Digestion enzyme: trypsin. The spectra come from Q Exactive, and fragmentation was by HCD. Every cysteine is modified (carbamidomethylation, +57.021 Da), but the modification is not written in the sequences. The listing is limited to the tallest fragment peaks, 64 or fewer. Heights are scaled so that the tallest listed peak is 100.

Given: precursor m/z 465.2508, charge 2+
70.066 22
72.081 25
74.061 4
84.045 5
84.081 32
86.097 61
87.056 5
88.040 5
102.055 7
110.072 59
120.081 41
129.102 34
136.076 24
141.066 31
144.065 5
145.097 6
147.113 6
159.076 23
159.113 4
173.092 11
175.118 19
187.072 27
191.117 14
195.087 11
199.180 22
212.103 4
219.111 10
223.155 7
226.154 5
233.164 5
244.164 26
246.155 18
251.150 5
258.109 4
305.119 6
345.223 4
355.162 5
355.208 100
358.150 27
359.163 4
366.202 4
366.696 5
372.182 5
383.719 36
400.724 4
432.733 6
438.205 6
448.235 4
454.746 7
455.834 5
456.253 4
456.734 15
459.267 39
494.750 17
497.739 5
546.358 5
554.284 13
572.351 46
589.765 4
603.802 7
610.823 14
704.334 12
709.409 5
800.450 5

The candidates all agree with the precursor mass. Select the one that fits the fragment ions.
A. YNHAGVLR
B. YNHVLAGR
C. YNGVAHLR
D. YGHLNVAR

D, peptide YGHLNVAR. Series b and y, matched ions: 2 for A, 2 for B, 2 for C and 9 for D.

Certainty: 0.99
What each peak is: 175.118 -> y1, 246.155 -> y2, 345.223 -> y3, 459.267 -> y4, 572.351 -> y5, 709.409 -> y6, 355.208 -> y6++, 383.719 -> y7++, 358.150 -> b3, 456.734 -> p-NH3++, 195.087 -> int. GH, 223.155 -> int. HL-CO, 251.150 -> int. HL, 72.081 -> Imm-V, 86.097 -> Imm-L/I, 87.056 -> Imm-N, 110.072 -> Imm-H, 136.076 -> Imm-Y